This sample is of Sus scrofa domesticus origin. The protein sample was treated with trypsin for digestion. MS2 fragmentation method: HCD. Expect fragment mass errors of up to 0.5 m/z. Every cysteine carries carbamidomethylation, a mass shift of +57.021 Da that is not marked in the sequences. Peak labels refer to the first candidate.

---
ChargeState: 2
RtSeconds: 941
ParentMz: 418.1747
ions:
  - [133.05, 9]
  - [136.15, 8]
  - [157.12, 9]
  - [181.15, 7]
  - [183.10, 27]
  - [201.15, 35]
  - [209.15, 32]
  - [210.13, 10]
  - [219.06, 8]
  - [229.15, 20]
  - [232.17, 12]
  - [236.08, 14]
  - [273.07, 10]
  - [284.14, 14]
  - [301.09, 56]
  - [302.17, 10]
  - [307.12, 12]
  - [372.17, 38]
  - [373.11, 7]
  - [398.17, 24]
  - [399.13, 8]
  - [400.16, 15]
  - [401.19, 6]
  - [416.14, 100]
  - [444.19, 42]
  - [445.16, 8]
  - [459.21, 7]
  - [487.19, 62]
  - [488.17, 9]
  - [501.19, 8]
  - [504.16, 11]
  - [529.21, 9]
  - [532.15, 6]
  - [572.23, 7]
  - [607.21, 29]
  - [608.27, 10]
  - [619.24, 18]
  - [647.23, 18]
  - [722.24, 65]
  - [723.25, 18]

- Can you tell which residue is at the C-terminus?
  Glycine, symbol G.

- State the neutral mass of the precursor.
  834.335 Da, calculated as (m/z − 1.00728) × 2.

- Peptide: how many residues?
  The peptide is 7 residues long.

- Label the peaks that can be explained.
  y2 +CG 236.08, y3 +A 307.12, y4 +H 444.19, y5 +Y 607.21, y6 +D 722.24, b2 +LD 229.15, b4 +YH 529.21, y2-NH3 219.06, a2 201.15, a4 501.19, a5 572.23, immonium Y 136.15, y4 13C 445.16, y5 13C 608.27, y6 13C 723.25

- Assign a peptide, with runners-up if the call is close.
  LDYHACG - very high

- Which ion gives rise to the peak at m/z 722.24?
  mz=722.24; ion=y6; description=the last 6 residues (DYHACG), charge 1+

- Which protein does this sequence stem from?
  Major seminal plasma glycoprotein PSP-I (P35495), residues 25 to 31; it is shared, with other genes numbering 6.

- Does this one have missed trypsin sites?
  There are none.

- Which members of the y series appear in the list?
  y2, y3, y4, y5 and y6.